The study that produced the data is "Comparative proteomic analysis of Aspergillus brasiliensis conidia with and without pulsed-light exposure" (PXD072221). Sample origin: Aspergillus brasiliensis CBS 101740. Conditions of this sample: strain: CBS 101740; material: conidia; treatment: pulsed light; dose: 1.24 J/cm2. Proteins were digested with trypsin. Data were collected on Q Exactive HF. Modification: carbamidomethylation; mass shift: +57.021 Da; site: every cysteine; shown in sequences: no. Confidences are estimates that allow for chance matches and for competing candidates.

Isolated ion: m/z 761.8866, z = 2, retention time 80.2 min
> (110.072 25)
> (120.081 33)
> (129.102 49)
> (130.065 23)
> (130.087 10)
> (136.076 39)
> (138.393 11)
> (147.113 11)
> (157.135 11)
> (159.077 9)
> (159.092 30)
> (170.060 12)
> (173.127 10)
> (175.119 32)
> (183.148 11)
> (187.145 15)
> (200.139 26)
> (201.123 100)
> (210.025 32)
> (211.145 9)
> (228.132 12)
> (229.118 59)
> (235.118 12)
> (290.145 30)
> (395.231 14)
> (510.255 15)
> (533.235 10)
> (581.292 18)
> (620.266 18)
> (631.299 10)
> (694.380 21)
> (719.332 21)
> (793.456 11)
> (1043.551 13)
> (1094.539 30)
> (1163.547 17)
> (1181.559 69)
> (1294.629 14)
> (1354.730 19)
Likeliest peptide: DIISGDEVLADTFK
Certainty: very strong
PTMs: none; Formula: C67H107N15O25; Precursor error: +1.6 ppm; Intensity explained: 52%; Bonds covered: 9 of 13; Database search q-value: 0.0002; From protein: Translationally-controlled tumor protein homolog (ASPBRDRAFT_39679, A0A1L9USD1); Protein positions: 6-19; Protein's organism: Aspergillus brasiliensis; Residues the ladder does not order: D1-I2, G5-E7, T12-F13
Marked peaks: 201.123 is a2, 1181.559 is y11, 229.118 is b2, 129.102 is y1-H2O, 120.081 is imm(F), 1094.539 is y10, 694.380 is y6, 581.292 is y5, 1163.547 is y11-H2O, 510.255 is y4, 1294.629 is y12, 395.231 is y3, 793.456 is y7, 147.113 is y1, 130.087 is y1-NH3